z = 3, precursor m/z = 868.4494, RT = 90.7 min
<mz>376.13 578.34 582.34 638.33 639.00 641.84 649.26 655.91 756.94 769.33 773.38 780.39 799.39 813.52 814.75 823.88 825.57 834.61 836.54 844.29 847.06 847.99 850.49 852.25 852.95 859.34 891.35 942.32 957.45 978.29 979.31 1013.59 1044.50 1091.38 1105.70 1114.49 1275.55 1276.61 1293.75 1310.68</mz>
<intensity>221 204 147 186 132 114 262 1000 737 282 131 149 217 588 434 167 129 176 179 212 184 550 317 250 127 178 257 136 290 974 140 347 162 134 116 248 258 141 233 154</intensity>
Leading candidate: [+229.1629]-ITAEEAISHEW[+15.9949]ISGNAASDK[+229.1629]
Certainty: fairly high
Modifications: a TMT 6/10/11-plex tag on the N-terminus, oxidation on W11 and a TMT 6/10/11-plex tag on K20; Error: -0.6 ppm; Intensity explained: 69%; Backbone bonds with an ion: 12 of 19; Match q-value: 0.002; Precursor neutral mass: 2602.326 Da
Fragment matches: b10^2 655.91; y8 or b16^2 978.29; b11^2 756.94; b12^2 813.52; b13-H2O^2 847.99; b17^2 1013.59; b7 957.45; y4 649.26; y7 891.35; b19^2 1114.49; y10 1293.75; y1 376.13; b6 844.29; y3 578.34; y10-H2O^2 638.33; y13^2 823.88; b8 1044.50; b10 1310.68; y12^2 780.39; b15^2 942.32; y9 1091.38; b5 773.38; b19-H2O^2 1105.70

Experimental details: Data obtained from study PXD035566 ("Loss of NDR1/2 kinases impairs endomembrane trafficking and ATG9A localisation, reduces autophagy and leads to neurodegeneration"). Source species: Mus musculus. Recorded for this sample: strain: C57BL/6J background; material: hippocampus; time: postnatal day 20; extract: total proteome (phospho-enrichment flow-through), high-pH reversed-phase fraction; tmt mix: 5 control and 5 Ndr1/2 double knockout hippocampi; fraction: high-pH fraction 4. The peptides come from proteins digested with trypsin. Instrument used: Orbitrap Eclipse. Fragmentation used: CID. Low-resolution MS/MS; allow 0.5 m/z on fragment masses.